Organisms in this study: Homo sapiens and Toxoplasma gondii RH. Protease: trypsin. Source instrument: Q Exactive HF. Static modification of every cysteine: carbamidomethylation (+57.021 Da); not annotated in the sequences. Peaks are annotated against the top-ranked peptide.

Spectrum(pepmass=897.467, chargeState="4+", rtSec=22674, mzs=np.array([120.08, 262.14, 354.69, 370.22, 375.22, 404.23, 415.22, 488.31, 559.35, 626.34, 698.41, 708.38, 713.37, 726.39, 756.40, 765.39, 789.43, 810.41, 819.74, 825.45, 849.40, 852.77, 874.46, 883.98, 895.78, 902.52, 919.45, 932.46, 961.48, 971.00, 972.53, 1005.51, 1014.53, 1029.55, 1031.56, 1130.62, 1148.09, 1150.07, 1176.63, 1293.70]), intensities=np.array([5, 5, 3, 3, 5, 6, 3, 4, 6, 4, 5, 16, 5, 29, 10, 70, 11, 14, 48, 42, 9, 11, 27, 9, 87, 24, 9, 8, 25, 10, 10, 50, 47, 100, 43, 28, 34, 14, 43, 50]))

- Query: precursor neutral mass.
  The neutral mass is 3585.839 Da, from (m/z − 1.00728) × 4.

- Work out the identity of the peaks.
  120.08 = imm(F) | 262.14 = y2 | 354.69 = b7-H2O²⁺ | 370.22 = b3 | 375.22 = y3 | 404.23 = b8-H2O²⁺ | 415.22 = internal-LTEA | 488.31 = y4 | 559.35 = y5 | 708.38 = b7-H2O | 726.39 = b7 | 765.39 = b22³⁺ | 789.43 = y7 | 819.74 = b23³⁺ | 825.45 = b8 | 852.77 = b24³⁺ | 895.78 = b25³⁺ | 902.52 = y8 | 971.00 = b19²⁺ | 972.53 = b9 | 1005.51 = b20-H2O²⁺ | 1014.53 = b20²⁺ | 1029.55 = b10 | 1031.56 = y9 | 1130.62 = y10 | 1176.63 = b11 | 1293.70 = y11

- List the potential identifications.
  RVNPASTVFGFLGGPHGVFSHEYVELTEAIIDK (prob. 0.99)

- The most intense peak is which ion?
  Ion: b10. m/z: 1029.55. Corresponds to the first 10 residues (RVNPASTVFG), charge 1+.

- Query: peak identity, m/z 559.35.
  Peak m/z 559.35 -> y5: the last 5 residues (AIIDK), charge 1+.